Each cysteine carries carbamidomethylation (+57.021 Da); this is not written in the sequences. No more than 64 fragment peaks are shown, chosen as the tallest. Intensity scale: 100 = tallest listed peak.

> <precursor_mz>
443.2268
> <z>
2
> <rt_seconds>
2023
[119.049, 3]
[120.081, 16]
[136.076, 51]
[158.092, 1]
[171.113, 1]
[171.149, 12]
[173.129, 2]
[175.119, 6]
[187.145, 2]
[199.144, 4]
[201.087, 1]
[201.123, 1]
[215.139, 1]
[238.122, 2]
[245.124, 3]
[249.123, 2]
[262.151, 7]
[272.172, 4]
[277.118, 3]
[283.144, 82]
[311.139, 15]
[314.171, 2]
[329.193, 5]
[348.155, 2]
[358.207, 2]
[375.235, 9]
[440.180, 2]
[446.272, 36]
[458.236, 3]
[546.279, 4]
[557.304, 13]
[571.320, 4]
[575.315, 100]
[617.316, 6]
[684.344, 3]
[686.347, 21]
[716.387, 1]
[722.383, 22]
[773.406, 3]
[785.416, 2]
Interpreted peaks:
120.081: imm F
136.076: imm Y
158.092: y_1-NH3
173.129: LS-CO internal
175.119: y_1
201.087: EA internal
201.123: LS internal
245.124: y_2-NH3
249.123: FE-CO internal
262.151: y_2
277.118: FE internal
283.144: a_2
311.139: b_2
314.171: EAL internal
348.155: FEA internal
358.207: y_3-NH3
375.235: y_3
440.180: b_3
446.272: y_4
557.304: y_5-H2O
575.315: y_5
722.383: y_6
Match: YFEALSR, probability 99%
Modifications: none
Formula: C41H60N10O12
Theoretical neutral mass: 884.4392 Da
Precursor neutral mass: 884.439 Da

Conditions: Biological source: Homo sapiens. The peptide ions were fragmented by HCD.